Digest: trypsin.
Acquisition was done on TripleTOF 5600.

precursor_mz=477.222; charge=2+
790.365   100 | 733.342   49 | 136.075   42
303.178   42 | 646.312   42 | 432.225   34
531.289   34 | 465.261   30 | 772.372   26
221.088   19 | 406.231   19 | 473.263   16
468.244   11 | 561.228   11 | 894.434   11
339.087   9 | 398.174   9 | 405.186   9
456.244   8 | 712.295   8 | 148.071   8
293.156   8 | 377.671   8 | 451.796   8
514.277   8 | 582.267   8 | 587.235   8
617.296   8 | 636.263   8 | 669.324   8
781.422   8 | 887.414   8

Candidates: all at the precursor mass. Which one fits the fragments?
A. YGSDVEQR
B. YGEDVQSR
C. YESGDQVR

A, namely YGSDVEQR.

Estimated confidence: 99%
Matched peaks: immonium Y at 136.075, b2 at 221.088, y2 at 303.178, y3 at 432.225, y4 at 531.289, y5 at 646.312, y6 at 733.342, y7-H2O at 772.372, y7 at 790.365